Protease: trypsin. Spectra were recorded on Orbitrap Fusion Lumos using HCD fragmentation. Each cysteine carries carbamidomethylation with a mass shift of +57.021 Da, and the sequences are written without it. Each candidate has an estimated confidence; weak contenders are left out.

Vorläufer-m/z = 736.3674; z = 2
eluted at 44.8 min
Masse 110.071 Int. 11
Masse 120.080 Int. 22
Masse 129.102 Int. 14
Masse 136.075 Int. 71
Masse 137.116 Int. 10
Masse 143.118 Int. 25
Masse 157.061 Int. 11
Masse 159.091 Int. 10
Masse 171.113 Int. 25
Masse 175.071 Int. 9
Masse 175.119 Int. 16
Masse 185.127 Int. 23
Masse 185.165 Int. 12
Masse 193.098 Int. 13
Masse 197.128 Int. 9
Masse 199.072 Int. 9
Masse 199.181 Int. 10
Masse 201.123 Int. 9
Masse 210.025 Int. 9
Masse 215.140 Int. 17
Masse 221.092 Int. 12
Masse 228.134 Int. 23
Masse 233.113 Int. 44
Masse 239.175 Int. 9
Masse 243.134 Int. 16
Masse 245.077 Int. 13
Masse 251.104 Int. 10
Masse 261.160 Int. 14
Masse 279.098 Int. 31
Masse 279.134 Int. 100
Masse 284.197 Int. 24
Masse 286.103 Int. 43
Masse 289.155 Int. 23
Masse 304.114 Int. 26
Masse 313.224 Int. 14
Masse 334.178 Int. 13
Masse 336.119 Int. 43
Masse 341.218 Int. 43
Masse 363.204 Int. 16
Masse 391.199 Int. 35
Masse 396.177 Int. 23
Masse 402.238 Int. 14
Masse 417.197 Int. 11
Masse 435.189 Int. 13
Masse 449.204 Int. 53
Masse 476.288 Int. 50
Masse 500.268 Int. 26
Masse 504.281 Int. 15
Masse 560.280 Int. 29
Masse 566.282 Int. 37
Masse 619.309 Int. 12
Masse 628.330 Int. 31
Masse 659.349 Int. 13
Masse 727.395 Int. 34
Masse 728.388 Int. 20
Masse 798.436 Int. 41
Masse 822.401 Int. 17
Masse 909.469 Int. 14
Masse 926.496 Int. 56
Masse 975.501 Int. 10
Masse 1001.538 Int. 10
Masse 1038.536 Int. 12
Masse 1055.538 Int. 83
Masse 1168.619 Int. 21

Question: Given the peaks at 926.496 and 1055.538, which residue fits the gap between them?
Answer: They sit 129.042 apart, and that matches glutamate (E) (residue mass 129.043).

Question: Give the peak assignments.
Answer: 185.13 [y1], 500.27 [y4], 628.33 [y5], 727.40 [y6], 798.44 [y7], 926.50 [y8], 1055.54 [y9], 1168.62 [y10], 175.07 [b2], 304.11 [b3], 417.20 [b4], 909.47 [y8-NH3], 157.06 [b2-H2O], 286.10 [b3-H2O]

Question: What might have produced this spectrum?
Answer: SSEIEQAVQSLDR[Label:13C(6)15N(4)]
Confidence in the match: 99%

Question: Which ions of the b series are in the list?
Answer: b2, b3 and b4.

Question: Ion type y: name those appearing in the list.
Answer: y1, y4, y5, y6, y7, y8, y9 and y10.

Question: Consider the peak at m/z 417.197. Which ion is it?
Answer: At m/z 417.197 the ion is b4, which denotes the first 4 residues (SSEI), charge 1+.

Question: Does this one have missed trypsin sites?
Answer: Count: 0.